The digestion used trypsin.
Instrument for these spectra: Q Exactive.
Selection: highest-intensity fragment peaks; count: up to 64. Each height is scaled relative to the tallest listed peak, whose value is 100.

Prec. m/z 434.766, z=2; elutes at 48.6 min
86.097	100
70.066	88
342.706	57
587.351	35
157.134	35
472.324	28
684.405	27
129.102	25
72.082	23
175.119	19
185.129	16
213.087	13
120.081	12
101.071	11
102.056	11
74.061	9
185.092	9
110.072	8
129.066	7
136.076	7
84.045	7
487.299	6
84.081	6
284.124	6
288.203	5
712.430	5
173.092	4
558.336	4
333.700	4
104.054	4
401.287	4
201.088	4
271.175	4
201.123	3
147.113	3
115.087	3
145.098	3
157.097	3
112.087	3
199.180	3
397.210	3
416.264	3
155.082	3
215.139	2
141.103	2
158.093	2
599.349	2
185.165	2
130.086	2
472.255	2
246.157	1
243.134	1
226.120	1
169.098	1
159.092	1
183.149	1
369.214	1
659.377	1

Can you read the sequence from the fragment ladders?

Neutral precursor mass: 867.517 Da, from m/z 434.766 at charge 2+.

Reading the y ions from the C-terminus, with water plus a proton (19.018) as the start:
y1 175.119: +156.101 = R
y2 288.203: +113.084 = L/I
y3 401.287: +113.084 = L/I
y4 472.324: +71.037 = A
y5 587.351: +115.027 = D
y6 684.405: +97.054 = P
Last y ion to whole peptide (MH+): 184.12 = maybe A + L/I; order not shown

b-ion ladder, read starting at the N-terminus, from a single proton (1.007):
b2 185.129: +184.122 = maybe A + L/I; order not shown
b4 397.210: +212.081 = maybe D + P; order not shown

That gives <184.122>PDALLR; these steps do not settle the rest. Mass does not tell L from I, so L stands for either.

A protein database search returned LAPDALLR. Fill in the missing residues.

184.122 = LA (calculated 184.121)
Whole peptide: calculated 867.518 Da, measured 867.517.

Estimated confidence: fairly confident
Ions assigned:
- imm. P, 70.066
- imm. L/I, 86.097
- imm. R-NH3, 112.087
- internal-AP-CO, 141.103
- a(2), 157.134
- y(1)-NH3, 158.093
- internal-AP, 169.098
- y(1), 175.119
- internal-PD-CO, 185.092
- b(2), 185.129
- internal-PD, 213.087
- y(2)-NH3, 271.175
- internal-APD, 284.124
- y(2), 288.203
- y(6)-H2O^2, 333.700
- y(6)^2, 342.706
- a(4), 369.214
- b(4), 397.210
- y(3), 401.287
- y(4), 472.324
- y(5), 587.351
- y(6), 684.405